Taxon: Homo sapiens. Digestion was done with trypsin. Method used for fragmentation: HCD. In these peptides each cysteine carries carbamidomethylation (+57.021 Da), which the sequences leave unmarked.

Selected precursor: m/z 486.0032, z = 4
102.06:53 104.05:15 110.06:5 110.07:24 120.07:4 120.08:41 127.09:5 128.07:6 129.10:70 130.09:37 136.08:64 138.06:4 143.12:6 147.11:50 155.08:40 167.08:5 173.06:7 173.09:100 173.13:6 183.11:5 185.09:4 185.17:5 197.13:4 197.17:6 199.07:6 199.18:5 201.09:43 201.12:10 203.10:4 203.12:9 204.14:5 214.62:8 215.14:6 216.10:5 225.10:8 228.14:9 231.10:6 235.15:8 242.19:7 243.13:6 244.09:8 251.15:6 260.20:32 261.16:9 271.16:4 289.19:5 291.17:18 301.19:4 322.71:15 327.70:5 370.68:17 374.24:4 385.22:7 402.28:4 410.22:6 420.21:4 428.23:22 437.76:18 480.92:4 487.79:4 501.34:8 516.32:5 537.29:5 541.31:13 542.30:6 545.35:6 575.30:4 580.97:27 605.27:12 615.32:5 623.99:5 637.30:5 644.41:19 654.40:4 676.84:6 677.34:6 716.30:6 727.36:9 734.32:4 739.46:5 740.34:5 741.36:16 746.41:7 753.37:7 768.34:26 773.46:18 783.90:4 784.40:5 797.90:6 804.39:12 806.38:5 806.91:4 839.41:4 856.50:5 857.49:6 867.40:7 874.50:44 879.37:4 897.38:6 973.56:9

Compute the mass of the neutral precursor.
Neutral mass = 4 × (m/z − 1.00728) = 1939.984 Da.

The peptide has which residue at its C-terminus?
Lysine (K)

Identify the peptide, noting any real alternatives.
AEMERSTYVTEVRELK
ID confidence: 99%
Next best: none

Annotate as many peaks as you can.
102.06 = immonium E, 104.05 = immonium M, 129.10 = y1-18, 130.09 = y1-17, 136.08 = immonium Y, 147.11 = y1, 173.09 = a2, 173.13 = VT-28 internal, 183.11 = VT-18 internal, 201.09 = b2, 201.12 = VT internal, 203.10 = TE-28 internal, 215.14 = EL-28 internal, 231.10 = TE internal, 242.19 = y2-18, 243.13 = EL internal, 260.20 = y2, 322.71 = y5^2, 385.22 = EVR internal, 437.76 = y7^2, 537.29 = y13^3, 545.35 = y4, 580.97 = y14^3, 623.99 = y15^3, 644.41 = y5, 773.46 = y6, 856.50 = y7-18, 874.50 = y7

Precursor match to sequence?
That is an error of +8.4 ppm, since the calculated m/z is 485.9991.

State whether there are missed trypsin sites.
The number of missed sites is 2: after R5 and R13.

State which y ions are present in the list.
y1, y2, y4, y5, y6, y7, y13, y14 and y15.